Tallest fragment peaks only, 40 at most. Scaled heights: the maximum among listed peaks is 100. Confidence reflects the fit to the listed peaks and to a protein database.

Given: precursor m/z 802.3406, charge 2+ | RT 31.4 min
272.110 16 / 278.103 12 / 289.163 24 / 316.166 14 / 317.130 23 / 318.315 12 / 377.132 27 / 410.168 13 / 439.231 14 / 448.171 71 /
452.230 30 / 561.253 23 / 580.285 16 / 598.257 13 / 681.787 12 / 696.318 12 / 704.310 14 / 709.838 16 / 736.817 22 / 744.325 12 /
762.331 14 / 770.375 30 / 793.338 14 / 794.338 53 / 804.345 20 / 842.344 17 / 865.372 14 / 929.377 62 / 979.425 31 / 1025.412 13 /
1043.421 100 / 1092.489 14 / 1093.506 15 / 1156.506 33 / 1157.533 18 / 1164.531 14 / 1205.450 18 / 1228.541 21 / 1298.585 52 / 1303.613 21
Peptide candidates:
  MC[Propionamide]AALNSM[Oxidation]DQYGGR, probability 0.99
Chemical formula: C63H102N20O23S3
Precursor mass error: +4.8 ppm
From protein: Protein bassoon (BSN, Q9UPA5)
Location: 2101-2114
Observed mass: 1602.667 Da
Peak assignments: {"278.103": "a2", "289.163": "y3", "317.130": "internal-C[Propionamide]AA", "377.132": "b3", "448.171": "b4", "452.230": "y4", "561.253": "b5", "580.285": "y5", "736.817": "y13++", "744.325": "b7-H2O", "762.331": "b7", "793.338": "p-H2O++", "842.344": "y7", "929.377": "y8", "979.425": "y9-CH4SO", "1025.412": "y9-H2O", "1043.421": "y9", "1156.506": "y10", "1298.585": "y12"}

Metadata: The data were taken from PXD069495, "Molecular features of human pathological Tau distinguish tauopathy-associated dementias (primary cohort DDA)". The sample comes from Homo sapiens. Sample conditions: material: cerebral cortex; clinical group: chronic traumatic encephalopathy; extract: sarkosyl-insoluble fraction. Peptides were produced with trypsin as the protease. Instrument for these spectra: timsTOF Pro.